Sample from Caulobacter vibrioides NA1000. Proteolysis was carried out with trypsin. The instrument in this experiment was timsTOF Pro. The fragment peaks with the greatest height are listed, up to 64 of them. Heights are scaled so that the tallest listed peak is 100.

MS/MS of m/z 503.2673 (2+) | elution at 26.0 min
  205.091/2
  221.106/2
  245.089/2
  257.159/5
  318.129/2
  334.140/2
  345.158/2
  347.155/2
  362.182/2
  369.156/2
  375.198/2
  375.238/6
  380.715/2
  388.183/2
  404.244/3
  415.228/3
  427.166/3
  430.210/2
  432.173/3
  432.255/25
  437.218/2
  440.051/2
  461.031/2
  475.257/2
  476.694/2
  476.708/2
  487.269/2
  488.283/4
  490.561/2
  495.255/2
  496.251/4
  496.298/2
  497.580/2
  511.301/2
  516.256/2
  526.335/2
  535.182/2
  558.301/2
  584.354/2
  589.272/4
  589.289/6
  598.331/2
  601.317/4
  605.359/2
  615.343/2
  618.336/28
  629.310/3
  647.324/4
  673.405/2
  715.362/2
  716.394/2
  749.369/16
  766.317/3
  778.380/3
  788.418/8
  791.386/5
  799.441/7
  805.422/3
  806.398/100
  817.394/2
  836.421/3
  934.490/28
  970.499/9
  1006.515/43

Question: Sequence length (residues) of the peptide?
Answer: 9 residues in total.

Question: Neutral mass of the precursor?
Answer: Evaluating 2 × (m/z − 1.00728) gives 1004.520 Da.

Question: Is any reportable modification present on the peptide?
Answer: No, none.

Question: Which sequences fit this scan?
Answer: AKGMWGLSR (prob. 0.99)

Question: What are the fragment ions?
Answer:
| m/z | ion |
|---|---|
| 257.159 | b3 |
| 318.129 | int(MW) |
| 375.198 | y6++ |
| 375.238 | y3 |
| 415.228 | y4-NH3 |
| 432.255 | y4 |
| 601.317 | y5-NH3 |
| 618.336 | y5 |
| 749.369 | y6 |
| 806.398 | y7 |
| 934.490 | y8 |